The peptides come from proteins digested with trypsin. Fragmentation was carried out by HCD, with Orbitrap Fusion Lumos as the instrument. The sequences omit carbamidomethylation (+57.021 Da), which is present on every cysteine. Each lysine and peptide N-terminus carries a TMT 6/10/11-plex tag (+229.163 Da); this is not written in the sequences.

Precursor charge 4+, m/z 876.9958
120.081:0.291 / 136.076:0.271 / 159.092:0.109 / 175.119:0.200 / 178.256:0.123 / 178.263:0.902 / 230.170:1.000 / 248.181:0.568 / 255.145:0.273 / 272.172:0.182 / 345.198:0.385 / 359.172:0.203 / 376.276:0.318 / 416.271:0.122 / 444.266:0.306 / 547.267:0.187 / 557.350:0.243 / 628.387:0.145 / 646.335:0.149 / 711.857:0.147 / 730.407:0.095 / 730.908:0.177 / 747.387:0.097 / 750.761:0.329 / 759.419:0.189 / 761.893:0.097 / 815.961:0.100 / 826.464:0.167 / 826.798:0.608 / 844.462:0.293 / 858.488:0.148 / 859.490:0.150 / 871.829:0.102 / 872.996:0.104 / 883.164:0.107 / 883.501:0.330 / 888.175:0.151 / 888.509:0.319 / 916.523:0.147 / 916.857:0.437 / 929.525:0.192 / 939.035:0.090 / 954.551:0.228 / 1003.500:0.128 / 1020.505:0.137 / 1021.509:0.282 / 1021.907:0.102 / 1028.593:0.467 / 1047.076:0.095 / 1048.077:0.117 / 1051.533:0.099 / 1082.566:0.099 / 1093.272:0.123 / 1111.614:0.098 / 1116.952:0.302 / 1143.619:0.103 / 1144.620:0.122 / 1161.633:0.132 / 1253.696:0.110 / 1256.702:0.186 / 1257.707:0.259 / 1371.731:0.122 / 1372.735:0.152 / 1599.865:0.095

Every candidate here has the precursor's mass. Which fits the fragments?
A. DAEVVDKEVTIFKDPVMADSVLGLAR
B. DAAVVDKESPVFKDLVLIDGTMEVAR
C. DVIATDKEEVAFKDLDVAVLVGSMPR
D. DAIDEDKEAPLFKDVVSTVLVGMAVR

DVIATDKEEVAFKDLDVAVLVGSMPR, listed as C.

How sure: firm, 99%
Peak labels: Imm-F = 120.081; y1 = 175.119; tag ion = 230.170; y2-NH3 = 255.145; y2 = 272.172; b1 = 345.198; a2 = 416.271; b2 = 444.266; y5 = 547.267; b3 = 557.350; b4 = 628.387; y6 = 646.335; b9 2+ = 730.407; y7 = 759.419; b16 3+ = 826.464; b6 = 844.462; y8 = 858.488; b17 3+ = 859.490; b18 3+ = 883.164; b18 3+ 13C = 883.501; y9 = 929.525; y10 = 1028.593; y11 = 1143.619; y11 13C = 1144.620; y12 = 1256.702; y12 13C = 1257.707; y13 = 1371.731; y13 13C = 1372.735